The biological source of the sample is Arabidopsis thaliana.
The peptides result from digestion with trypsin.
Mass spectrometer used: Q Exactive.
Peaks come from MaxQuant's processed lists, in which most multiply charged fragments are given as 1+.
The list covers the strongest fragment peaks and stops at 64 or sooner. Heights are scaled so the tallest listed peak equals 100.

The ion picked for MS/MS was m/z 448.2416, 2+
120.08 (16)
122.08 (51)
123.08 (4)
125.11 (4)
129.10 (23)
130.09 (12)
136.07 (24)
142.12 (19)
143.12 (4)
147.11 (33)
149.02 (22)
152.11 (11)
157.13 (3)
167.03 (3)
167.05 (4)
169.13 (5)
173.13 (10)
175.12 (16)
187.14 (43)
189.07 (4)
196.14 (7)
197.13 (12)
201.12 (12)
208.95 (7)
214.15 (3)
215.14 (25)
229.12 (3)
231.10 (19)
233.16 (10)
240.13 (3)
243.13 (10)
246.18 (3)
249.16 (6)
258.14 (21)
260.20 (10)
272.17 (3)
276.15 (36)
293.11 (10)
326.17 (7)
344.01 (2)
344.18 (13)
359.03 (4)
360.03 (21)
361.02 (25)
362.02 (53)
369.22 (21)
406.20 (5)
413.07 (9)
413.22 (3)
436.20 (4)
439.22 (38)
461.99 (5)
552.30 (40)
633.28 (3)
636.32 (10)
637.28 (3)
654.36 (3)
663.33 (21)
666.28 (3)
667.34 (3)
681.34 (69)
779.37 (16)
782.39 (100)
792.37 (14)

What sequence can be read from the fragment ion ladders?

A neutral mass of 894.469 Da follows from the precursor at m/z 448.2416 with charge 2+.

y fragments, read from the C-terminus, starting with one water and one proton (19.018):
y1 147.11: +128.09 = K
y2 276.15: +129.04 = E
y3 439.22: +163.07 = Y
y4 552.30: +113.08 = L/I
y5 681.34: +129.04 = E
y6 782.39: +101.05 = T
Difference between MH+ and the last y ion: 113.09 = L/I

Reading the b ions from the N-terminus, with a proton (1.007) as the start:
b2 215.14: +214.13 = a gap that may be L/I + T (this step gives no order)
b3 344.18: +129.04 = E

It matches LTELYEK, which is 894.470 Da by calculation. These steps cannot tell L from I.

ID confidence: firm
What each peak is: 129.10 y1-H2O, 130.09 y1-NH3, 136.07 imm. Y, 147.11 y1, 187.14 a2, 197.13 b2-H2O, 215.14 b2, 231.10 int(TE), 243.13 int(EL), 258.14 y2-H2O, 276.15 y2, 293.11 int(YE), 326.17 b3-H2O, 344.18 b3, 406.20 int(ELY), 439.22 y3, 552.30 y4, 663.33 y5-H2O, 681.34 y5, 782.39 y6